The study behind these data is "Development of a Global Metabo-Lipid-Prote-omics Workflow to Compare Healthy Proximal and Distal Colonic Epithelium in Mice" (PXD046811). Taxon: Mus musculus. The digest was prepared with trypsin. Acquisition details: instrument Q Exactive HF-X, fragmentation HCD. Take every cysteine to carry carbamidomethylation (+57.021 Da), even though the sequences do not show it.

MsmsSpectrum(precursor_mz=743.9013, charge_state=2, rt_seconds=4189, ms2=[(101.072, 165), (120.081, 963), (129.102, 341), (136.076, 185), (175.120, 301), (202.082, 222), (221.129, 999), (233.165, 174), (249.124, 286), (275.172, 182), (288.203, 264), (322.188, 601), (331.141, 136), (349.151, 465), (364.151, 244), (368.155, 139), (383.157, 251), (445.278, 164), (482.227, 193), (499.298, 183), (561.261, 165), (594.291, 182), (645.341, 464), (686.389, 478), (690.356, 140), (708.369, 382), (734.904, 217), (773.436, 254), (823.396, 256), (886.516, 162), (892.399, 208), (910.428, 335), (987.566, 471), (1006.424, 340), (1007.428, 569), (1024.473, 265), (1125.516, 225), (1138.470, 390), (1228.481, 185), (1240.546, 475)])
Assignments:
y1 175.120
y2 288.203
y5 645.341
y6 773.436
y7 886.516
y8 987.566
y12^2 686.389
b4-H2O 383.157
b5-H2O 482.227
parent-H2O^2 734.904
Assignment: DPTSVTLKPMEIR (very strong)
Mods: none; Elemental formula: C64H111N17O21S; Calculated monoisotopic mass: 1485.7861 Da; Error: +1.3 ppm; Share of listed intensity explained: 24%; Precursor neutral mass: 1485.788 Da